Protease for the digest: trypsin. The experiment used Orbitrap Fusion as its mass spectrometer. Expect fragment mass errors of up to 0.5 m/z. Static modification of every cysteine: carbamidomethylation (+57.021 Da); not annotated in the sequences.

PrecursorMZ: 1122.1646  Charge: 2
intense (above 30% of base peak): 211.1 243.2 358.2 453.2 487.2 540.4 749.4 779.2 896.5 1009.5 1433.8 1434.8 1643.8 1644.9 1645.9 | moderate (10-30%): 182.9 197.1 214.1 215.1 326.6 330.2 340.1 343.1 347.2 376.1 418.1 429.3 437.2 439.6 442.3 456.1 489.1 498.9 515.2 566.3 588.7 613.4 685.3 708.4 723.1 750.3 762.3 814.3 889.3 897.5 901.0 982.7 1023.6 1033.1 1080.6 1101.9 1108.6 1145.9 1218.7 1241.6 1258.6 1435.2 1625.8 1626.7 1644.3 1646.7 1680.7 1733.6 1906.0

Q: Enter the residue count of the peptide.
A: Its length is 20 residues.

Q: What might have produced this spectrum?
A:
* ELPLFPLPEVVLFPGRPLPL (high)

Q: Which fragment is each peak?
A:
749.4,y7
896.5,y8
1009.5,y9
1108.6,y10
1433.8,y13
1643.8,y15
243.2,b2
340.1,b3
453.2,b4
211.1,y2-H2O
708.4,y13-H2O++
215.1,a2
750.3,y7 13C
1434.8,y13 13C

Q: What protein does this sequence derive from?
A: Peptidase S16, lon-like (Tery_0478, Q118Z0), residues 10 to 29.

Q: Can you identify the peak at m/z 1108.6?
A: The peak at m/z 1108.6 belongs to y10, i.e. the last 10 residues (VLFPGRPLPL), charge 1+.

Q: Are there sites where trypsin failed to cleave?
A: No site was missed.

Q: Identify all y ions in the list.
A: y7, y8, y9, y10, y13 and y15.